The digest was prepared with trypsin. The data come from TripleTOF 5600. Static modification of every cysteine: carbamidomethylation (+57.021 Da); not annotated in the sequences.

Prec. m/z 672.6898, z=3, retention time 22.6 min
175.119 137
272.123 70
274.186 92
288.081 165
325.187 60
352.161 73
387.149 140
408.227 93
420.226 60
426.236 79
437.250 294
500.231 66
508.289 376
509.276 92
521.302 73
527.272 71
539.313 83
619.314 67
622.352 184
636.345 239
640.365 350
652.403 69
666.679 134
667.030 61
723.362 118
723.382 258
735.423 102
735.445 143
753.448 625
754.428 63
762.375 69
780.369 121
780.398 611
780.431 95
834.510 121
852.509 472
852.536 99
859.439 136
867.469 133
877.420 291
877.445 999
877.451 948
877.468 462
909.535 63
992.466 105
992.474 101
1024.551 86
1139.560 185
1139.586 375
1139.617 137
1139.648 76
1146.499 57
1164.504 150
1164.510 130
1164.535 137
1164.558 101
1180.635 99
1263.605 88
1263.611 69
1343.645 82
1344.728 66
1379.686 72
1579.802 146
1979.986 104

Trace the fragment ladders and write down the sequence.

Precursor neutral mass is 2015.048 Da (m/z 672.6898, charge state 3+).

We read the y series from the C-terminus, starting from water plus a proton (19.018):
y1 175.119: +156.101 = R
y2 274.186: +99.067 = V
y3 437.250: +163.064 = Y
y4 508.289: +71.039 = A
y5 636.345: +128.056 = Q
y6 723.382: +87.037 = S
y7 780.398: +57.016 = G
y8 877.451: +97.053 = P
y9 992.474: +115.023 = D
y11 1164.535: +172.061 = a gap, perhaps D + G
y12 1263.605: +99.070 = V
What remains between the final y ion and the whole peptide (MH+)? 752.45 = a stretch that the mass alone does not identify

b series | from N-terminus | start H+ (1.007):
b ion 426.236: +425.229 = a stretch that the mass alone does not identify
b ion 527.272: +101.036 = T
b ion 640.365: +113.093 = L/I
b ion 753.448: +113.083 = L/I
b ion 852.509: +99.061 = V
b ion 909.535: +57.026 = G
b ion 1024.551: +115.016 = D
b ion 1139.586: +115.035 = D
b ion 1579.802: +440.216 = a stretch that the mass alone does not identify
(MH+ - H2O) less the final b ion: 418.24 = a stretch that the mass alone does not identify

That gives (425.229 Da)TLLVGDDPGSQAYVR; these steps do not settle the rest. L stands for leucine or isoleucine, which have the same mass.

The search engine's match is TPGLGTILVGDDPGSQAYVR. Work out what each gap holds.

425.229: TPGLG, 425.227 by calculation
Calculated mass 2015.032 Da; observed 2015.048 Da.

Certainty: 90%
Ion assignments:
y1	175.119
internal-VGD	272.123
y2	274.186
internal-GDD	288.081
internal-PGLG	325.187
internal-VGDD	387.149
b5-H2O	408.227
y3-NH3	420.226
b5	426.236
y3	437.250
y4	508.289
b6-H2O	509.276
b6	527.272
internal-PGLGTI	539.313
y5-NH3	619.314
b7-H2O	622.352
y5	636.345
b7	640.365
parent-H2O+++	666.679
y6	723.382
b8-H2O	735.445
b8	753.448
y7-H2O	762.375
y7	780.398
b9-H2O	834.510
b9	852.509
y8-H2O	859.439
y8	877.451
b10	909.535
y9	992.474
b11	1024.551
b12	1139.586
y11-H2O	1146.499
y11	1164.535
y12	1263.605
b17	1579.802